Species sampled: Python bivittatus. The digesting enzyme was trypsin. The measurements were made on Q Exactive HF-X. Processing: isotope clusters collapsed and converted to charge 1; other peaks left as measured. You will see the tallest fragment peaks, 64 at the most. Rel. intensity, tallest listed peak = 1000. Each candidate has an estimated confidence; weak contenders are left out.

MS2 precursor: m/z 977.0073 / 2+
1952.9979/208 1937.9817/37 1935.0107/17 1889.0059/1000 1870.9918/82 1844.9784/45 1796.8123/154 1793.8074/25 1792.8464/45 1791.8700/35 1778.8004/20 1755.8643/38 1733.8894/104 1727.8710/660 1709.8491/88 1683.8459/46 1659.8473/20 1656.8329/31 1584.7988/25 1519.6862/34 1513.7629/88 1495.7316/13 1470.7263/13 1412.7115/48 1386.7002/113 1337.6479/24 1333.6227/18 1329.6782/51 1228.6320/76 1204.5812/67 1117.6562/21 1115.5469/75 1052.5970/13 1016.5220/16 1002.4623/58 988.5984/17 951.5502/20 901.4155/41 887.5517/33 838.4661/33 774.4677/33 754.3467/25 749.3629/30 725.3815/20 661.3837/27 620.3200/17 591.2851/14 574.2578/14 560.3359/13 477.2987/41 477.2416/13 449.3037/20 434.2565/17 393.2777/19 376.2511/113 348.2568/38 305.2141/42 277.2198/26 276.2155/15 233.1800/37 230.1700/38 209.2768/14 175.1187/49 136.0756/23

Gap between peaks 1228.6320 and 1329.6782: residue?
The distance between the peaks is 101.0462, which fits the residue mass of threonine (T), 101.0477.

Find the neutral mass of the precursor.
It is 1952.000 Da, since (m/z − 1.00728) × 2 gives that value.

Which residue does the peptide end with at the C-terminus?
R, that is, arginine.

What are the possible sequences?
#1 (+304.21)-ATM(+15.99)TILTFYNSQSR [0.99]

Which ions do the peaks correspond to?
136.0756 → Y immonium
175.1187 → y1
305.2141 → cleaved tag
348.2568 → a1
376.2511 → b1
449.3037 → a2
477.2416 → y4
477.2987 → b2
560.3359 → b3-CH4SO
574.2578 → y5-NH3
591.2851 → y5
661.3837 → b4-CH4SO
725.3815 → b4
754.3467 → y6
774.4677 → b5-CH4SO
838.4661 → b5
887.5517 → b6-CH4SO
901.4155 → y7
951.5502 → b6
988.5984 → b7-CH4SO
1002.4623 → y8
1052.5970 → b7
1115.5469 → y9
1228.6320 → y10
1329.6782 → y11
1412.7115 → y12-CH4SO
1513.7629 → y13-CH4SO
1952.9979 → p

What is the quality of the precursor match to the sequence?
The theoretical m/z is 977.0072, which gives an error of +0.1 ppm.

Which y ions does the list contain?
y1, y4, y5, y6, y7, y8, y9, y10 and y11.

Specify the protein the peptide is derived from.
Complement C3 (C3, A0A9F2KVZ1), residues 1328 to 1341.